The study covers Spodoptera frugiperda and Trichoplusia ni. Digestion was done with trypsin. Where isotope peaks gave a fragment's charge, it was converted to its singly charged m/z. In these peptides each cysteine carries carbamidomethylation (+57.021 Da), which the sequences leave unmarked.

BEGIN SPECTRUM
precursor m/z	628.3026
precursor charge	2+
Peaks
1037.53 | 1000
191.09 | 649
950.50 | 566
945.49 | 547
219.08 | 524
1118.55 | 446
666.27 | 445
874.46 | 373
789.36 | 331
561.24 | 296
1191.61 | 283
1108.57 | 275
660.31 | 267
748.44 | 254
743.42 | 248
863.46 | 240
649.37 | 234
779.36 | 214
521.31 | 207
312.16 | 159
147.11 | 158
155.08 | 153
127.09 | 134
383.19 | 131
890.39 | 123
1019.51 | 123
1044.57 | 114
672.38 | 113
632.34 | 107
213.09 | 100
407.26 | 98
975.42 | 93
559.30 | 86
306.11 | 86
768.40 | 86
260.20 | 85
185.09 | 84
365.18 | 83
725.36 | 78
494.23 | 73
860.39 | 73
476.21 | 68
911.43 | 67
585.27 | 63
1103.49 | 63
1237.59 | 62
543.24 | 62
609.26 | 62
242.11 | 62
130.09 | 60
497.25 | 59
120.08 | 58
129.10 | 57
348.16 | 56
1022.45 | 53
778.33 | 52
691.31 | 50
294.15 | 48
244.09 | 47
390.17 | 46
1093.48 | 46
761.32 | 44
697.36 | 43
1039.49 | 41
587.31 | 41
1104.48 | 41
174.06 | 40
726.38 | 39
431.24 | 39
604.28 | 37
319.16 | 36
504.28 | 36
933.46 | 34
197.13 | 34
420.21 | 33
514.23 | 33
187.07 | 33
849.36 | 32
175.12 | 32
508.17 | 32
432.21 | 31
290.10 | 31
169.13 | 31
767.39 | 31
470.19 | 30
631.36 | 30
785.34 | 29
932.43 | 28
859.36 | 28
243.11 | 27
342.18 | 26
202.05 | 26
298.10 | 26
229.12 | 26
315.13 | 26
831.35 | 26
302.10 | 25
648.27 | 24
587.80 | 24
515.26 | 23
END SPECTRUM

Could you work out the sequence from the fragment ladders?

The 2+ precursor ion, m/z 628.3026, has neutral mass 1254.591 Da.

y ladder from the C-terminus, baseline water + proton = 19.018:
y1 147.11: +128.09 = K
y2 260.20: +113.09 = L/I
y3 407.26: +147.06 = F
y4 521.31: +114.05 = N
y5 649.37: +128.06 = Q
y6 748.44: +99.07 = V
y7 863.46: +115.02 = D
y8 950.50: +87.04 = S
y9 1037.53: +87.03 = S
y10 1108.57: +71.04 = A
MH+ - last y ion: 147.03 = M(+15.99)

b ions, from the N-terminus, starting at a proton (1.007):
b2 219.08: +218.07 = a gap that fits A + M(+15.99), or M + S (order open)
b3 306.11: +87.03 = S
b5 508.17: +202.06 = a gap that fits A + M, or D + S (order open)

M(+15.99)ASSDVQNFIK matches; calculated mass 1254.591 Da. The ladders do not distinguish L from I.

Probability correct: 0.99
Peak labels:
  120.08 imm F
  129.10 y1-H2O+
  130.09 y1-NH3+
  147.11 y1+
  155.08 b2-CH4SO+
  191.09 a2+
  219.08 b2+
  242.11 b3-CH4SO+
  260.20 y2+
  290.10 internal SSD
  306.11 b3+
  342.18 internal VQN
  390.17 internal QNF
  407.26 y3+
  504.28 y4-NH3+
  508.17 b5+
  521.31 y4+
  543.24 b6-CH4SO+
  632.34 y5-NH3+
  649.37 y5+
  748.44 y6+
  785.34 b8-CH4SO+
  863.46 y7+
  950.50 y8+
  1019.51 y9-H2O+
  1037.53 y9+
  1108.57 y10+